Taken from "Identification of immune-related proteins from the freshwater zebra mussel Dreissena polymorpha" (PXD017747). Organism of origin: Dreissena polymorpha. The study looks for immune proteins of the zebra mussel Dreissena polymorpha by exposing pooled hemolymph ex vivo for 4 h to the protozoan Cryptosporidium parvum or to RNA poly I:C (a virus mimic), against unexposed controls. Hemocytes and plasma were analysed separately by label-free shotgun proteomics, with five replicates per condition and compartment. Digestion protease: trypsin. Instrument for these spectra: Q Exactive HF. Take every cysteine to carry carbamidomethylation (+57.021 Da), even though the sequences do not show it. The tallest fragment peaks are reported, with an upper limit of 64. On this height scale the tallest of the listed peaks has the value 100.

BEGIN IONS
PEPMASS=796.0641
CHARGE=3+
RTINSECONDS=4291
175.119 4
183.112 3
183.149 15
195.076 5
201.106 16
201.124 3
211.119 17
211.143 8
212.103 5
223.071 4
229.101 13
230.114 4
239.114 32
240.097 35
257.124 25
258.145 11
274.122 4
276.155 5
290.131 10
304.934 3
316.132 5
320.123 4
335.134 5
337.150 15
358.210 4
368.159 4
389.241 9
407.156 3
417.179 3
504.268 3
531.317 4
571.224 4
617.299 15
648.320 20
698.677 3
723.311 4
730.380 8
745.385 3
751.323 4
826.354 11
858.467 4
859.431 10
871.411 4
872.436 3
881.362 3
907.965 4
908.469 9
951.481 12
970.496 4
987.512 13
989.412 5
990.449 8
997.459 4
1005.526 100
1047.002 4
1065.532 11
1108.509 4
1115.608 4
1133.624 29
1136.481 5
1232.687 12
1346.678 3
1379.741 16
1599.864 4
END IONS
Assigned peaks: 276.16 y2 +EK, 389.24 y3 +L, 504.27 y4 +D, 648.32 y6 +GS, 908.47 y8 +IF, 1005.53 y9 +P, 1133.62 y10 +K, 1232.69 y11 +V, 1379.74 y12 +F, 1599.86 y14 +GY, 907.97 y16^2 +TN, 951.48 y17^2 +S, 1065.53 y19^2 +PM, 257.12 b2 +QQ, 258.15 y2-H2O, 987.51 y9-H2O, 1115.61 y10-H2O, 239.11 b2-H2O, 240.10 b2-NH3, 337.15 b3-NH3, 826.35 b8-H2O, 989.41 b9-H2O, 1136.48 b10-H2O, 1047.00 b19-H2O^2, 183.15 internal PI-CO, 201.11 internal PM-CO, 211.14 internal PI, 229.10 internal PM, 316.13 internal PMS, 335.13 internal NGY, 358.21 internal PIF, 368.16 internal GYF, 407.16 internal FGSD, 417.18 internal PMST
Candidate: QQPMSTNGYFVKPIFGSDLEK
Estimated confidence: high
Calculated mass: 2385.1675 Da; Error: +1.3 ppm; Intensity explained: 75%; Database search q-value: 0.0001; Observed mass: 2385.170 Da